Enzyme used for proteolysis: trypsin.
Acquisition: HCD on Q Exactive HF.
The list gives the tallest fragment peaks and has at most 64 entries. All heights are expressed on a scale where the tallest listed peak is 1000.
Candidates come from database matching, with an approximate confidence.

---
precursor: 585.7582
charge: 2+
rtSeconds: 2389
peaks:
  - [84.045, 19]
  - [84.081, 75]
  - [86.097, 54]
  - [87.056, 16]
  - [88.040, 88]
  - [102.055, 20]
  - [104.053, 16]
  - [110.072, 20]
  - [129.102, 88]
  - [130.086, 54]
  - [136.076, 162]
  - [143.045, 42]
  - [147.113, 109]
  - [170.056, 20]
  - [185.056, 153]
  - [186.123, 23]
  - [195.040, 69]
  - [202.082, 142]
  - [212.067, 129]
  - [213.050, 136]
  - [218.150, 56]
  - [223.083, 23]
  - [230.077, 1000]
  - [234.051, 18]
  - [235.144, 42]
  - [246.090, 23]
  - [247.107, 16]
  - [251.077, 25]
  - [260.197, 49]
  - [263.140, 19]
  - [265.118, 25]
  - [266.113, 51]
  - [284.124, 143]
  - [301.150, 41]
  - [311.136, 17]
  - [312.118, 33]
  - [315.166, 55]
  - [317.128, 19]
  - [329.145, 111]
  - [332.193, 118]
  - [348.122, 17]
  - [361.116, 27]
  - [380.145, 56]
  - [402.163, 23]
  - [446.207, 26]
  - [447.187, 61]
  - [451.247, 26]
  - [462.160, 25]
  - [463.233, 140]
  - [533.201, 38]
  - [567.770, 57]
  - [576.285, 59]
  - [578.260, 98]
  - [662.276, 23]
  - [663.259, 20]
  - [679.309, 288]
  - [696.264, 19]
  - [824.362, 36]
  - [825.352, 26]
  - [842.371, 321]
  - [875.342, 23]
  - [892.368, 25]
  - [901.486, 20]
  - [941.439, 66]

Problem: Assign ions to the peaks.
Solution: y1+ +K 147.113, y2+ +A 218.150, y3+ +N 332.193, y4+ +M 463.233, y5+ +D 578.260, y6+ +T 679.309, y7+ +Y 842.371, y8+ +V 941.439, b2+ +DN 230.077, b3+ +V 329.145, y1-H2O+ 129.102, y1-NH3+ 130.086, y3-NH3+ 315.166, y4-NH3+ 446.207, y6-NH3+ 662.276, y7-H2O+ 824.362, y7-NH3+ 825.352, b2-H2O+ 212.067, b2-NH3+ 213.050, b3-H2O+ 311.136, b3-NH3+ 312.118, a1+ 88.040, a2+ 202.082, a3+ 301.150, VY-CO internal 235.144, MN internal 246.090, YT-H2O internal 247.107, VY internal 263.140, YT internal 265.118, MNA internal 317.128, TDM internal 348.122, DMN internal 361.116, YTD internal 380.145, imm. K-NH3 84.081, imm. N 87.056, imm. M 104.053, imm. Y 136.076

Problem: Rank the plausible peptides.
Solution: DNVYTDMNAK - 99%

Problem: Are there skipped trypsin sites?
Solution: Zero missed sites.

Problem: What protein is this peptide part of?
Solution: Fibronectin type III domain protein (PBR_2610, D8DYW5), residues 583 to 592.

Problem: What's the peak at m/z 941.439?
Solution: m/z 941.439 is due to y8+, that is, the last 8 residues (VYTDMNAK), charge 1+.